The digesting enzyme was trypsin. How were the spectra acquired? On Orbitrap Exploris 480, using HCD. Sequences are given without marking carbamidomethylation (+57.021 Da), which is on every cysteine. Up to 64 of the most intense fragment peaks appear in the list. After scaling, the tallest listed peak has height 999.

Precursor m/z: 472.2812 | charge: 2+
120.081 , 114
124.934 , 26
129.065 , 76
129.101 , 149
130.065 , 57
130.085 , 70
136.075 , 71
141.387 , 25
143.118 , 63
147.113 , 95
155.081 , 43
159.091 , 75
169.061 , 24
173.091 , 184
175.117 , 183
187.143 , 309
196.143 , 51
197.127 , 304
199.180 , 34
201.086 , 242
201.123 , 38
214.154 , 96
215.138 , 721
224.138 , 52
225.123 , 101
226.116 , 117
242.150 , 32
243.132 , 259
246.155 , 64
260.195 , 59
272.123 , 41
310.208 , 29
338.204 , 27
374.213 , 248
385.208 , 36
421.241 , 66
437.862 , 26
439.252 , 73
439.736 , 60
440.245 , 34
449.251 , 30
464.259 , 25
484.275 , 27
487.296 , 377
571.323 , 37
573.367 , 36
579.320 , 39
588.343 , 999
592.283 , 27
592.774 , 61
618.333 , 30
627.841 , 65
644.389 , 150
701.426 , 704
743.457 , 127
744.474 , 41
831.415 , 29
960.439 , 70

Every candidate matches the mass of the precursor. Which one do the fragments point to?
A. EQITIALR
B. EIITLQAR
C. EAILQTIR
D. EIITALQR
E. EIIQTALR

Option B, EIITLQAR.

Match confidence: secure
Peak annotations: 175.117 y1; 214.154 internal-LQ-CO; 215.138 a2; 225.123 b2-H2O; 242.150 internal-LQ; 243.132 b2; 246.155 y2; 338.204 b3-H2O; 374.213 y3; 439.252 b4-H2O; 487.296 y4; 588.343 y5; 701.426 y6